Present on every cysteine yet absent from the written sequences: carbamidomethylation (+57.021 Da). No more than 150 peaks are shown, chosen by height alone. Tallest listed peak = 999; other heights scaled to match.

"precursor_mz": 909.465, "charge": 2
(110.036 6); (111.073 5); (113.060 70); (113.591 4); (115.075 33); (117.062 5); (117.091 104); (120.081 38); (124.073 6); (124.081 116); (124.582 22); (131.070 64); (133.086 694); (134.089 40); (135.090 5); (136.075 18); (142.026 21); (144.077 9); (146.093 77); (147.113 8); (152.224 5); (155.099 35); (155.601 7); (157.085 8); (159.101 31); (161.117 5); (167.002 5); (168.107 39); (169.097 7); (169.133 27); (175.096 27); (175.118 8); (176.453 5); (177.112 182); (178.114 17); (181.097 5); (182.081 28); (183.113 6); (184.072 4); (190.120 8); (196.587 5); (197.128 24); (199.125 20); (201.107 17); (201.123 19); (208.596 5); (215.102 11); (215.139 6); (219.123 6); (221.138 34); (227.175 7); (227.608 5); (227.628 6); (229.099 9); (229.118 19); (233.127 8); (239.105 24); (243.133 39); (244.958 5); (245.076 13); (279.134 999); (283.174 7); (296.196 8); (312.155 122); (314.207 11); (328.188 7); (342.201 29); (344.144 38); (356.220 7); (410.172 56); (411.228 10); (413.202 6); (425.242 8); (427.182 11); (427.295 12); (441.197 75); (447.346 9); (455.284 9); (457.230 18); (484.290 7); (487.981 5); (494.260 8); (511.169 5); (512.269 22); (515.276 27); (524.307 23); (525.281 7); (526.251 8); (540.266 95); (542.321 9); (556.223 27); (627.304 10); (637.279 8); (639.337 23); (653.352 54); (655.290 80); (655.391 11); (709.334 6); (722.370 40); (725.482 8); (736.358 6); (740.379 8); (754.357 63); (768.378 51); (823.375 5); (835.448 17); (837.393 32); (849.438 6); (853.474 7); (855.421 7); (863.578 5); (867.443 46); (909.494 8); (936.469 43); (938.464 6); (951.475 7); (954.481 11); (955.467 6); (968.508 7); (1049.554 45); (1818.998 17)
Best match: VDPVDEVLSLLEVMPY
Estimated confidence: confident, 98%
Modified residues: none | Bond coverage: 11 of 15 | Source protein: Nuclear valosin-containing protein-like (LOC118267430, A0A2H1WAY0) | Measured neutral mass: 1816.915 Da | Specificity: one end was not made by the enzyme
Fragment matches: y2 = 279.134, b3 = 312.155, int PVDEV = 540.266, b6 = 655.290, int PVDE = 441.197, b7 = 754.357, y3 = 410.172, int PVDEVL = 653.352, b8 = 867.443, b10-18 = 1049.554, b9-18 = 936.469, int VDE = 344.144, int EVL = 342.201, y1 = 182.081, int DEVL = 457.230, immonium Y = 136.075, int DPVD = 427.182, b2 = 215.102, b9 = 954.481, int LSL = 314.207, b4 = 411.228, int LLEV = 455.284, int LSL-18 = 296.196, b5 = 526.251, b6-18 = 637.279, int LLE = 356.220, y8 = 951.475, b7-18 = 736.358, b8-18 = 849.438

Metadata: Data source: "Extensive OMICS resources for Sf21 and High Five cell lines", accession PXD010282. The study's record names Spodoptera frugiperda and Trichoplusia ni. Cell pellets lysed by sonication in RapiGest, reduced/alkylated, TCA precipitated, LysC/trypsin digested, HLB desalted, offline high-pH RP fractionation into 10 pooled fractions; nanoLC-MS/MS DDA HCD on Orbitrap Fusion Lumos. Conditions of this sample: strain: Sf21; material: cells; extract: tryptic peptides, high pH reversed-phase prefractionated; method: MaxQuant Andromeda peak list, HCD FTMS. The peptides come from proteins digested with trypsin. Fragment peaks have been charge-reduced to 1+ wherever their charge could be determined.